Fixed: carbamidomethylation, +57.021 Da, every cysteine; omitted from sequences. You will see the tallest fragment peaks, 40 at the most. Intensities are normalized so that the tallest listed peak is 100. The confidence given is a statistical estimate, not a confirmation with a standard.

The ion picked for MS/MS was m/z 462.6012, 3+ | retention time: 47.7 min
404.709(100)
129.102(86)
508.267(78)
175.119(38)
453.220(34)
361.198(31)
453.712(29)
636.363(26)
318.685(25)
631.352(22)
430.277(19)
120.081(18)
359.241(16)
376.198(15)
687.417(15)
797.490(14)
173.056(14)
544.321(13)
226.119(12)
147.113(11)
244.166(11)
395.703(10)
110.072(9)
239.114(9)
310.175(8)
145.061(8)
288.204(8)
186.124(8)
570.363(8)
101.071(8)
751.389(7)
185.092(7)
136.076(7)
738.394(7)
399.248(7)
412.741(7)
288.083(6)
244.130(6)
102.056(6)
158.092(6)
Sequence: GKLTGLGQSNAALR
Probability correct: 99%
Formula: C58H104N20O19
Monoisotopic mass: 1384.7787 Da
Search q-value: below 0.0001
Protein's organism: Mus musculus
Order not shown by the fragments: G1-K2, L3-L6, G7-Q8
Fragment assignments: y1 +R at 175.119, y2 +L at 288.204, y3 +A at 359.241, y4 +A at 430.277, y5 +N at 544.321, y6 +S at 631.352, b2 +GK at 186.124, b6 at 570.363, y1-NH3 at 158.092, immonium Q at 101.071
Probable second peptide in the scan: DGDKFWR [z=2] - b2 at 173.056, b3 at 288.083, y2 at 361.198, y3 at 508.267, y4 at 636.363, y5 at 751.389

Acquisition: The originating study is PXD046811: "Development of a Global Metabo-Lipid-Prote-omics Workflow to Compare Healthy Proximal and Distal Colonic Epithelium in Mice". Sample source (organism): Mus musculus. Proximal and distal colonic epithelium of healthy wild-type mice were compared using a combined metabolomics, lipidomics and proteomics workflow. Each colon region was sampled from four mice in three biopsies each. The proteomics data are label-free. Recorded for this sample: genotype: wild type; health: healthy. Proteins were digested with trypsin. The mass spectrometer used was Q Exactive HF-X, with HCD as the fragmentation method.